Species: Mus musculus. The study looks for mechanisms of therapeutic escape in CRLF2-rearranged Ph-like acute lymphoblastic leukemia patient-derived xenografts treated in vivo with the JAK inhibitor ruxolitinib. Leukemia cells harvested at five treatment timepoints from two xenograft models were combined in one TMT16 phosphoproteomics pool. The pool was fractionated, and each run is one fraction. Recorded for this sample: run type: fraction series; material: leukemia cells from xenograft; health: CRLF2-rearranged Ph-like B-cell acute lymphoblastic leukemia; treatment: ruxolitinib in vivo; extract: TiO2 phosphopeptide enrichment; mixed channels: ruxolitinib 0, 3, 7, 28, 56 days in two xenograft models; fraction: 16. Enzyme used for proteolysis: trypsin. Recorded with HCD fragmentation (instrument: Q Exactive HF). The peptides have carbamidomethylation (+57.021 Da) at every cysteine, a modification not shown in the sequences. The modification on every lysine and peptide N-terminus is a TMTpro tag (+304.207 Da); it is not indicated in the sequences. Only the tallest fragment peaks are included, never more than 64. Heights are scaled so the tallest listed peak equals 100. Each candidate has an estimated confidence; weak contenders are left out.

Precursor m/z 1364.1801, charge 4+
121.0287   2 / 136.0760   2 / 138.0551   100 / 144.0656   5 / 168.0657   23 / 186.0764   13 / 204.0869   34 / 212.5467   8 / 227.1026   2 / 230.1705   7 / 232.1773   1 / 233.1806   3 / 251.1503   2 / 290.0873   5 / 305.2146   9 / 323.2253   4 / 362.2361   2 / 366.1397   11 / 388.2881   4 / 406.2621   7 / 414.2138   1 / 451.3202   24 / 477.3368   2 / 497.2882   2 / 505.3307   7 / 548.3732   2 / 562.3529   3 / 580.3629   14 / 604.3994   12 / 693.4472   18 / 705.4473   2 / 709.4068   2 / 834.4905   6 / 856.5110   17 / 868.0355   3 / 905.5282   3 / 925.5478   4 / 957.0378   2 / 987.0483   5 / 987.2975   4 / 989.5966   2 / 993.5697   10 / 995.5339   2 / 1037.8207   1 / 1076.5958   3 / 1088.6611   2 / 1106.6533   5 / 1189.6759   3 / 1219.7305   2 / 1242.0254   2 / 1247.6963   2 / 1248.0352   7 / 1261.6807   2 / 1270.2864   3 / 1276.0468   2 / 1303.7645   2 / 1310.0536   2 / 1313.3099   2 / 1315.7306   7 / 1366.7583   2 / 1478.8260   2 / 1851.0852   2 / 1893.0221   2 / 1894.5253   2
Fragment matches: -
Rank 1: none found
Neutral mass: 5452.691 Da